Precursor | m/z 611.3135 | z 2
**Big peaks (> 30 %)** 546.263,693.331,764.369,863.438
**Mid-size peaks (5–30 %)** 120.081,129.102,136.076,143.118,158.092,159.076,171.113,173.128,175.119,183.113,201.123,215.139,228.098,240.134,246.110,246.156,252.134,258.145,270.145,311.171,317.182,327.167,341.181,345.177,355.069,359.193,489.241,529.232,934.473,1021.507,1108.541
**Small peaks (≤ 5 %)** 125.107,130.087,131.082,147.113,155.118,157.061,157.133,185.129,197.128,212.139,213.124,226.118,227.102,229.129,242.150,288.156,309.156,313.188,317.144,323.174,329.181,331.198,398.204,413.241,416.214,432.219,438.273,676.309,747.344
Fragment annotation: 175.119 is y1, 246.156 is y2, 432.219 is y4, 489.241 is y5, 546.263 is y6, 693.331 is y7, 764.369 is y8, 863.438 is y9, 934.473 is y10, 1021.507 is y11, 1108.541 is y12, 201.123 is b2, 288.156 is b3, 359.193 is b4, 158.092 is y1-17, 229.129 is y2-17, 529.232 is y6-17, 676.309 is y7-17, 747.344 is y8-17, 183.113 is b2-18, 270.145 is b3-18, 341.181 is b4-18, 173.128 is a2, 331.198 is a4, 131.082 is internal SA-28, 143.118 is internal AV-28, 159.076 is internal SA, 171.113 is internal AV, 228.098 is internal SSA-18, 240.134 is internal SAV-18, 242.150 is internal AVA, 246.110 is internal SSA, 258.145 is internal SAV, 329.181 is internal SAVA, 345.177 is internal SSAV, 120.081 is Imm-F
Top candidate: LSSAVAFGGGEAR
Reliability: 0.99
Other candidates: none close
Modified residues: none; Bond coverage: 11 of 12; Protein match: Nibrin (Nbn, Q9R207); Protein's organism: Mus musculus; Precursor neutral mass: 1220.612 Da; Residues the ladder does not order: G10-E11

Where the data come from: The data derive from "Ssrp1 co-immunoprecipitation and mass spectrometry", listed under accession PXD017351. The sample is from Mus musculus. Sample details: strain: E14 embryonic stem cells; material: cells; treatment: bait: 3HA-Ssrp1; extract: anti-HA immunoprecipitation. The proteins were cleaved with trypsin. Spectra from Q Exactive, fragmentation method HCD.